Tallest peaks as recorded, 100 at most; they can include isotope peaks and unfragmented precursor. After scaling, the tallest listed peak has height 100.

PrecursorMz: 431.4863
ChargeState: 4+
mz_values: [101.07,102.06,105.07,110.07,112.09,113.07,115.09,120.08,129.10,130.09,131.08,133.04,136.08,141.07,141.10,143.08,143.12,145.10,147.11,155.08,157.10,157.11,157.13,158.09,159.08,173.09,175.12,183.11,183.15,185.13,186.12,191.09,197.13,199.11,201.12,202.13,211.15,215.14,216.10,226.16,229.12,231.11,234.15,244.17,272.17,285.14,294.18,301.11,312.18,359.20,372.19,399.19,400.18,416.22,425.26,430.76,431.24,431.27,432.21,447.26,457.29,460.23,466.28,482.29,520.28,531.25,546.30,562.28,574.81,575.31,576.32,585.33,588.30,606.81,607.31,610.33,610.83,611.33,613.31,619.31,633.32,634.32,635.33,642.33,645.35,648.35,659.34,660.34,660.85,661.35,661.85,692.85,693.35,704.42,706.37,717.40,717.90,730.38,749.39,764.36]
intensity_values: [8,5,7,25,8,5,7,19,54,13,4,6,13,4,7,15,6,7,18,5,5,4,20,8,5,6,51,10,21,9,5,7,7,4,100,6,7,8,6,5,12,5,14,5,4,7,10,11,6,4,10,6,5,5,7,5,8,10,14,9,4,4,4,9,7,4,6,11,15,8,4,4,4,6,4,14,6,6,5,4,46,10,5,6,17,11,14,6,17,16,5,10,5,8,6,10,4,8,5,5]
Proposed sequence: KPLTAGC[Carbamidomethyl]ARPVM[Oxidation]IHR
Reliability: near certain, 99%
Error: -1.2 ppm | Bonds covered: 7 of 14 | Protein: threonine--tRNA ligase (NCU02380, V5IKE8) | Location: 624-638 | Observed mass: 1721.916 Da | Order taken from the database: K1-P2, G6-M12
Fragment matches: 175.12 (y1); 312.18 (y2); 425.26 (y3); 606.81 (y10^2); 642.33 (y11^2); 692.85 (y12^2); 749.39 (y13^2); 226.16 (b2); 157.11 (y1-18); 158.09 (y1-17); 704.42 (y6-64); 574.81 (y10-64^2); 610.33 (y11-64^2); 660.85 (y12-64^2); 717.40 (y13-64^2); 105.07 (b2-17^2); 110.07 (immonium H); 112.09 (immonium R-17); 133.04 (immonium C(cam)); 575.31 (y10-64^2+i); 607.31 (y10^2+i); 610.83 (y11-64^2+i); 611.33 (y11-64^2+2i); 661.35 (y12-64^2+i); 661.85 (y12-64^2+2i); 717.90 (y13-64^2+i)

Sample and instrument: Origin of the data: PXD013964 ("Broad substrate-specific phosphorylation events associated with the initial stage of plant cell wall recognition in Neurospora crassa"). The specimen is from Neurospora crassa. Sample details: strain: FGSC 2489; genotype: wild type; medium: Vogel's salts, pre-grown on 2% sucrose; treatment: D-xylose; dose: 2 mM; time: 2 minute. The digesting enzyme was trypsin. Data acquired on Q Exactive.